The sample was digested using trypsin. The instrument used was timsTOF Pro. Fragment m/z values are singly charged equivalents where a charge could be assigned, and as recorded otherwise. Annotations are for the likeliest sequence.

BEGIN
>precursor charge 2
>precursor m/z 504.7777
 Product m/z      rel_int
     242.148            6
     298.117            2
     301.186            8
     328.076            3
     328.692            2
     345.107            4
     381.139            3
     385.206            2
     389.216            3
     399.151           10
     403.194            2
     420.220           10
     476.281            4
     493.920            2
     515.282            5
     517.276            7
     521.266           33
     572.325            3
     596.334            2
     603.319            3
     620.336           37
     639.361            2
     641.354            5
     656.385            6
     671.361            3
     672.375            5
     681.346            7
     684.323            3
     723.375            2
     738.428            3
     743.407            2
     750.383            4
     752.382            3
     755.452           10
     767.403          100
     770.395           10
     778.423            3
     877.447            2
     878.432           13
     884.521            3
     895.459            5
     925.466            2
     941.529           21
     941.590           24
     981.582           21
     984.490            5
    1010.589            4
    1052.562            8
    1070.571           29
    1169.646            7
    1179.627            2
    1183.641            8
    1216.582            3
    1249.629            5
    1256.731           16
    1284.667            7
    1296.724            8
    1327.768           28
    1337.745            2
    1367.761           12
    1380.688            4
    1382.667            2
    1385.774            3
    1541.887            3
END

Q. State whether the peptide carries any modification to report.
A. Negative.

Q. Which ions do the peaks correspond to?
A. 420.220 = y_4; 521.266 = y_5 +T; 620.336 = y_6 +V; 767.403 = y_7 +F; 895.459 = y_8 +Q; 242.148 = b_2 +LQ; 389.216 = b_3 +F; 403.194 = y_4-NH3; 750.383 = y_7-NH3; 877.447 = y_8-H2O; 878.432 = y_8-NH3

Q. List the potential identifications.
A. LQFVTGTSR [99%]

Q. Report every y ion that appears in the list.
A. y4, y5, y6, y7 and y8.

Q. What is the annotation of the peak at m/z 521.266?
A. m/z 521.266 is identified as y_5, representing the last 5 residues (TGTSR), charge 1+.